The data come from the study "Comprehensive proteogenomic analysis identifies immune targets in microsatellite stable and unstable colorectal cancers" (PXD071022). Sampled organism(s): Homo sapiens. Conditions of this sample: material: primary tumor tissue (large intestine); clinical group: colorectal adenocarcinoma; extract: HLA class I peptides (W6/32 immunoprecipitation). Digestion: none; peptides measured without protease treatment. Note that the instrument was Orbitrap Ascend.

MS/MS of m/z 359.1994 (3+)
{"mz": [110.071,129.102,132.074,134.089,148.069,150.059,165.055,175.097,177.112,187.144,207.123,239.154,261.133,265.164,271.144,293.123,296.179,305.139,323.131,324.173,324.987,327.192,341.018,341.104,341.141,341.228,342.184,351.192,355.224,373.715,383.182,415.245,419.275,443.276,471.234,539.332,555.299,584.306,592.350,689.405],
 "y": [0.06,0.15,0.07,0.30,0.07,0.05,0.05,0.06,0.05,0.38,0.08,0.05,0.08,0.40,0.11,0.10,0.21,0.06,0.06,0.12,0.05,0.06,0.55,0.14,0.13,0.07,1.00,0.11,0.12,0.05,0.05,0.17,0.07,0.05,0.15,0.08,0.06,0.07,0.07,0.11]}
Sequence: TIDGPSKVKM - strong, 90%
Precursor mass error: +1.9 ppm | Explained intensity: 12% | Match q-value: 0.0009 | Protein: Filamin-A (FLNA, P21333) | Organism: Homo sapiens | Precursor neutral mass: 1074.576 Da | Order not shown by the fragments: T1-D3, S6-K9
Fragment matches:
150.059 y1
187.144 a2
373.715 y7^2
592.350 y5
689.405 y6